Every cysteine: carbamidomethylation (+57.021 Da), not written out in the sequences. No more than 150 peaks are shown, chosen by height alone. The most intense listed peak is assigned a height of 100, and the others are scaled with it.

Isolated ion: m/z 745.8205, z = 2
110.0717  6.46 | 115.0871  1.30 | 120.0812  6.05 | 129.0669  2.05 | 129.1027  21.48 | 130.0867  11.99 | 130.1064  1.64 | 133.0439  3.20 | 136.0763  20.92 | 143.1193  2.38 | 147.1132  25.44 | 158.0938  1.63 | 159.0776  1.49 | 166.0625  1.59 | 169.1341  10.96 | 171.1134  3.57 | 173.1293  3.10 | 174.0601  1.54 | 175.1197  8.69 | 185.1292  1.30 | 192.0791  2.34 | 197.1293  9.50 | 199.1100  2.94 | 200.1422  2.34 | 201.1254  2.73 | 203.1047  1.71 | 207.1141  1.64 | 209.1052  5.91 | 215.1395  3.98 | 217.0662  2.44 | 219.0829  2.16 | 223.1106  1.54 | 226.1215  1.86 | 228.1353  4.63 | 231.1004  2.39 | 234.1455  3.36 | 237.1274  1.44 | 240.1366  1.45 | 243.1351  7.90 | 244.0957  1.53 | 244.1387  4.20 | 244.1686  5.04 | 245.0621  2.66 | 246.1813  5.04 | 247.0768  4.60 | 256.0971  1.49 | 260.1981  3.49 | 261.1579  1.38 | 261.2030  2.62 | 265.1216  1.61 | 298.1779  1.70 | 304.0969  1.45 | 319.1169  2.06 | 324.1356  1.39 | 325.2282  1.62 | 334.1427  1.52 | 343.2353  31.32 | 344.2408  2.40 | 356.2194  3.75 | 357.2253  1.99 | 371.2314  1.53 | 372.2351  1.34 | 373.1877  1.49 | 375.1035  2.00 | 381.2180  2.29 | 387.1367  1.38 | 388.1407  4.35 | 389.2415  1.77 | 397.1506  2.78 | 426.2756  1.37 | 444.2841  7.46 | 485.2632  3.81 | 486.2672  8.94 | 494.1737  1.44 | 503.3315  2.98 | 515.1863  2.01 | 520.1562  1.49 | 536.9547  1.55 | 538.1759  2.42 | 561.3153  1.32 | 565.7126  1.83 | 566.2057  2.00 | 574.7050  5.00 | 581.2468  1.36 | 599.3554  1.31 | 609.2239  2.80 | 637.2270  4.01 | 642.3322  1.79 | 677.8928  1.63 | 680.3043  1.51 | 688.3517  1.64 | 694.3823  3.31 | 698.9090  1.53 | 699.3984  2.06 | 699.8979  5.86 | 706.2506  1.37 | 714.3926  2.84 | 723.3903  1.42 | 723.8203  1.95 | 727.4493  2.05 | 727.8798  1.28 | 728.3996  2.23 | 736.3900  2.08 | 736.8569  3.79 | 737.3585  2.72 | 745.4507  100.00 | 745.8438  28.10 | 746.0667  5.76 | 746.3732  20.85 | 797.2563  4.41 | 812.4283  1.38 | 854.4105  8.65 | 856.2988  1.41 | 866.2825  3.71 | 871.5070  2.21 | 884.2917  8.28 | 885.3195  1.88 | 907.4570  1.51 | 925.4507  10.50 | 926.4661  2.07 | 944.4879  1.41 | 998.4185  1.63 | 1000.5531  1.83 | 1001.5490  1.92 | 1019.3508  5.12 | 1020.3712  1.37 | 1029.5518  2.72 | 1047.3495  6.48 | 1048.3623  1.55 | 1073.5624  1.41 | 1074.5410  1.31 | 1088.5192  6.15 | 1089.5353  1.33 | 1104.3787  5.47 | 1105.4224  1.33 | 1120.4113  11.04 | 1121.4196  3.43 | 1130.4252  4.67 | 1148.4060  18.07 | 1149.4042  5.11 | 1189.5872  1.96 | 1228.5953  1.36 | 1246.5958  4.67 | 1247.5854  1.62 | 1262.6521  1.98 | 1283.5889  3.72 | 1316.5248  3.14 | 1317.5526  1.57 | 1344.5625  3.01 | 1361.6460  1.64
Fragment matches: 147.1132 y1 +K, 246.1813 y2 +V, 343.2353 y3 +P, 444.2841 y4 +T, 694.3823 y6 +SY, 854.4105 y7 +C, 925.4507 y8 +A, 1088.5192 y9 +Y, 1246.5958 y11 +GT, 245.0621 b2 +M(+15.99)D(-18.01), 637.2270 b6, 797.2563 b7 +C, 884.2917 b8 +S, 1047.3495 b9 +Y, 1148.4060 b10 +T, 129.1027 y1-H2O, 130.0867 y1-NH3, 426.2756 y4-H2O, 866.2825 b8-H2O, 217.0662 a2, 856.2988 a8, 1120.4113 a10, 298.1779 int TPV, 133.0439 immonium C(cam), 136.0763 immonium Y, 130.1064 y1-H2O M+1, 344.2408 y3 M+1, 1121.4196 a10 M+1, 1149.4042 b10 M+1
Rank 1: M(+15.99)D(-18.01)GTYACSYTPVK, moderate, 80% / M(+15.99)DGT(-18.01)YACSYTPVK, very low, 5%
Localization is not certain.
Protein match: Filamin-B (FLNB, O75369) | Taxon: Homo sapiens

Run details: The specimen is from Homo sapiens. The sample: material: integrin adhesion complexes from keratinocytes; time: 72 h culture; extract: DTBP-crosslinked integrin adhesion complex isolation, in-gel trypsin digestion. Protein digestion was performed with trypsin. Data acquired on Q Exactive HF.